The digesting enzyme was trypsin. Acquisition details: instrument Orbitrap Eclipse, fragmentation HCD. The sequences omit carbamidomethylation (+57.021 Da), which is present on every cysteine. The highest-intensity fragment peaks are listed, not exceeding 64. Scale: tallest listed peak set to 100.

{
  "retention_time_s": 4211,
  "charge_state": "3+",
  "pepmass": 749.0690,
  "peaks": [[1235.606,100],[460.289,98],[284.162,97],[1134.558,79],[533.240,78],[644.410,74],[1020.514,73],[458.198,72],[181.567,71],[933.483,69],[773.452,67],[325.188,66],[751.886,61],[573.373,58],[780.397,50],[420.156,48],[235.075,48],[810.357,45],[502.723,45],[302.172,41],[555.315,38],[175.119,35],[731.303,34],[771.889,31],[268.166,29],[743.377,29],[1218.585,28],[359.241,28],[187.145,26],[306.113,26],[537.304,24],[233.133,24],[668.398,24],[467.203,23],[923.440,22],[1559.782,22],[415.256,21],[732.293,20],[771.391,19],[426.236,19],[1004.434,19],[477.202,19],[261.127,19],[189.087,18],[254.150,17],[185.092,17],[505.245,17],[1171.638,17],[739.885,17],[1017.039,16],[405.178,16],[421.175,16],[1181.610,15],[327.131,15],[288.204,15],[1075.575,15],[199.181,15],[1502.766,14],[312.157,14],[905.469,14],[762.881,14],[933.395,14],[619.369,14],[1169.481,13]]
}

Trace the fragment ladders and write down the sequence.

A precursor at m/z 749.0690 with charge 3+ means a neutral mass of 2244.185 Da.

y ladder from the C-terminus, baseline water + proton = 19.018:
y1 175.119: +156.101 = R
y2 288.204: +113.085 = L/I
y3 359.241: +71.037 = A
y4 460.289: +101.048 = T
y5 573.373: +113.084 = L/I
y6 644.410: +71.037 = A
y7 773.452: +129.042 = E
y8 933.483: +160.031 = C(+57.02)
y9 1020.514: +87.031 = S
y10 1134.558: +114.044 = N
y11 1235.606: +101.048 = T
y 1502.766: +267.160 = a gap that this step does not resolve
y 1559.782: +57.016 = G
From the last y ion to the whole peptide (MH+): 685.41 = a gap that this step does not resolve

We read the b series from the N-terminus, starting from a proton (1.007):
b2 189.087: +188.080 = a gap (could be G + M, or S + T, in either order)
b3 302.172: +113.085 = L/I
b4 415.256: +113.084 = L/I

Given the precursor mass, the b ion at 415.256 and the y ion at 1559.782 break bonds that are 271.16 apart: a gap that this step does not resolve

Partial sequence: <gap 188.080>LL<gap 271.16>G<gap 267.160>TNSCEALTALR. Mass does not tell L from I, so L stands for either.

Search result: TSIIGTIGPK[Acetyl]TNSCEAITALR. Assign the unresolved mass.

The gap of 188.080 is TS, calculated 188.080.
The gap of 271.16 is GTI, calculated 271.153.
The gap of 267.160 is PK[Acetyl], calculated 267.158.
Whole peptide: calculated 2244.178 Da, measured 2244.185.

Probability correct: 0.99
Matched peaks: 175.12 = y_1; 288.20 = y_2; 359.24 = y_3; 460.29 = y_4; 573.37 = y_5; 644.41 = y_6; 773.45 = y_7; 933.48 = y_8; 1020.51 = y_9; 1134.56 = y_10; 1235.61 = y_11; 1502.77 = y_13; 751.89 = y_13^2+; 1559.78 = y_14; 780.40 = y_14^2+; 189.09 = b_2; 302.17 = b_3; 415.26 = b_4; 1218.59 = y_11-NH3; 771.39 = y_14-H2O^2+; 771.89 = y_14-NH3^2+; 284.16 = b_3-H2O; 555.32 = b_6-H2O; 668.40 = b_7-H2O; 268.17 = int(PK[Acetyl]); 325.19 = int(GPK[Acetyl]); 426.24 = int(GPK[Acetyl]T)